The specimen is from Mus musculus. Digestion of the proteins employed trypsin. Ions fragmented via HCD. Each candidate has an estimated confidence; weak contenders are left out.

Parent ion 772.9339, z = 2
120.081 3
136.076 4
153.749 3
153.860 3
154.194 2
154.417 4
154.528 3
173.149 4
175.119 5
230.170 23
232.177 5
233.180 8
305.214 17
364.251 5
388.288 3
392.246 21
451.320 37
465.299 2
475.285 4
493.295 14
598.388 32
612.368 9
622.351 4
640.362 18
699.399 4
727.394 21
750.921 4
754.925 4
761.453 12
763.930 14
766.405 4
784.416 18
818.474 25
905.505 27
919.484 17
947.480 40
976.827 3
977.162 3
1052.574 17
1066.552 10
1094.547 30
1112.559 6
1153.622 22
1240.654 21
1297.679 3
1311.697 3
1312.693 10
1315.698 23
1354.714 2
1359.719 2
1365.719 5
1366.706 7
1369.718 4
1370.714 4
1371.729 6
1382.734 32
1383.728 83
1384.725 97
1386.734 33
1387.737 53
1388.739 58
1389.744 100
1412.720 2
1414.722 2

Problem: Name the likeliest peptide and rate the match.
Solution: [TMTpro]-STFSGYFK[TMTpro] [0.99]

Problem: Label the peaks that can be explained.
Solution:
* 120.081 = imm F
* 136.076 = imm Y
* 305.214 = tag ion
* 364.251 = a1
* 392.246 = b1
* 451.320 = y1
* 465.299 = a2
* 475.285 = b2-H2O
* 493.295 = b2
* 598.388 = y2
* 612.368 = a3
* 622.351 = b3-H2O
* 640.362 = b3
* 699.399 = a4
* 727.394 = b4
* 761.453 = y3
* 763.930 = parent-H2O 2+
* 766.405 = b5-H2O
* 784.416 = b5
* 818.474 = y4
* 905.505 = y5
* 919.484 = a6
* 947.480 = b6
* 1052.574 = y6
* 1066.552 = a7
* 1094.547 = b7
* 1153.622 = y7

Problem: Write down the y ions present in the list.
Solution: y1, y2, y3, y4, y5, y6 and y7.

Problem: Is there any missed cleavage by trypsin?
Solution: No missed sites.